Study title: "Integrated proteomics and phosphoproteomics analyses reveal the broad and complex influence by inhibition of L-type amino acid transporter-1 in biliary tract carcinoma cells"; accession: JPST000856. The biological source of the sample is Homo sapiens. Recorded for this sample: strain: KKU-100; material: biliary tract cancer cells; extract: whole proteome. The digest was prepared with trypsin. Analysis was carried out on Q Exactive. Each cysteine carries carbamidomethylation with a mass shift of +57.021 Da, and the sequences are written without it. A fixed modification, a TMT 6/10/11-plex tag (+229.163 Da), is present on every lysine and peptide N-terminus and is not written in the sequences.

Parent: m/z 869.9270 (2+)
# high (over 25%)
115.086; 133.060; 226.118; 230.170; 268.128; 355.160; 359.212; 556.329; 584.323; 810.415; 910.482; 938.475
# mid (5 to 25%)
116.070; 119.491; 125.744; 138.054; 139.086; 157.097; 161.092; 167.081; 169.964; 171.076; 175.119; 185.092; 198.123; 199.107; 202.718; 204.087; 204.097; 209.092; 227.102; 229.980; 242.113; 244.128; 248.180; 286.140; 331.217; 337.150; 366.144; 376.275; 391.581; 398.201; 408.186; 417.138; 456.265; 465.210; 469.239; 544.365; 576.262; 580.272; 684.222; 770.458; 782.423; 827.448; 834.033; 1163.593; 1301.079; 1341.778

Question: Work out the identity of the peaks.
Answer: 584.323 = b3 | 359.212 = b1 | 355.160 = internal QPE | 230.170 = intact tag | 938.475 = b6 | 810.415 = b5 | 556.329 = a3 | 133.060 = y1 | 268.128 = internal PST-H2O | 910.482 = a6 | 337.150 = internal QPE-H2O | 576.262 = y6 | 456.265 = b2 | 580.272 = internal PQPEQ | 331.217 = a1 | 204.097 = y2 | 782.423 = a5 | 286.140 = internal PST | 1163.593 = b8

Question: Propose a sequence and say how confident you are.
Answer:
- EPQPEQPQPSTSAN - confident, 99%

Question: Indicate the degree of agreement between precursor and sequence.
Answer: Theoretical m/z 869.9259; mass error +1.3 ppm.